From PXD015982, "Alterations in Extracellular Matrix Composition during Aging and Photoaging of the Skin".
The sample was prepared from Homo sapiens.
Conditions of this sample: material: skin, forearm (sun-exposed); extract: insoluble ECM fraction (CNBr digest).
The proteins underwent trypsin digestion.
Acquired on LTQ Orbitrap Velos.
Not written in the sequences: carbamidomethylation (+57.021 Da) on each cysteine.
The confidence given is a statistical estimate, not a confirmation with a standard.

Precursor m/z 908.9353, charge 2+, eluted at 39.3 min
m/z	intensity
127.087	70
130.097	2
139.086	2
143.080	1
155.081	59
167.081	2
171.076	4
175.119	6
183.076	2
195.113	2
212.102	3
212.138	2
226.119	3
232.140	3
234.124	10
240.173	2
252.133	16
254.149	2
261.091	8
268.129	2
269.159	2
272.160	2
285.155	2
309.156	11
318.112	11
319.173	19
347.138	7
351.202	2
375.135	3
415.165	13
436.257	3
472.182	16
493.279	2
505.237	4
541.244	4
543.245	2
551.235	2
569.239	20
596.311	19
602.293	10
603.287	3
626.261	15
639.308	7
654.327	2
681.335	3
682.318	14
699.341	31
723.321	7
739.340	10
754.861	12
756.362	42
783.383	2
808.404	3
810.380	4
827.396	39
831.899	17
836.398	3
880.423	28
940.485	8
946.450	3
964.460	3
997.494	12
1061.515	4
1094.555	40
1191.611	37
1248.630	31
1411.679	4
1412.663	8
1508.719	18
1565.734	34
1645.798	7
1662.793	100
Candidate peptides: {"GPPGPM(+31.99)GPPGLAGPPGESGR": "90%"}
Precursor mass error: -0.7 ppm
Intensity explained: 89%
Backbone bonds with an ion: 18 of 19
From protein: Collagen alpha-1(I) chain (COL1A1, P02452)
Measured neutral mass: 1815.856 Da
Order not shown by the fragments: G16-E17
Peak labels: 127.087: a2, 155.081: b2, 175.119: y1, 195.113: internal PP, 226.119: internal AGP, 232.140: y2, 234.124: b3-H2O, 252.133: b3, 261.091: internal PM(+31.99), 309.156: b4, 318.112: internal GPM(+31.99), 319.173: y3, 375.135: internal GPM(+31.99)G, 415.165: internal PGPM(+31.99), 436.257: internal PPGLA, 493.279: internal PPGLAG, 505.237: y5, 541.244: a6, 551.235: b6-H2O, 569.239: b6, 596.311: y13(2+), 602.293: y6, 626.261: b7, 681.335: y7-H2O, 682.318: y7-NH3, 699.341: y7, 723.321: b8, 739.340: y8-NH3, 754.861: y16(2+), 756.362: y8, 783.383: y17(2+), 810.380: y9-NH3, 827.396: y9, 831.899: y18(2+), 880.423: y19(2+), 940.485: y10, 997.494: y11, 1061.515: b12, 1094.555: y12, 1191.611: y13, 1248.630: y14, 1411.679: y15, 1508.719: y16, 1565.734: y17, 1662.793: y18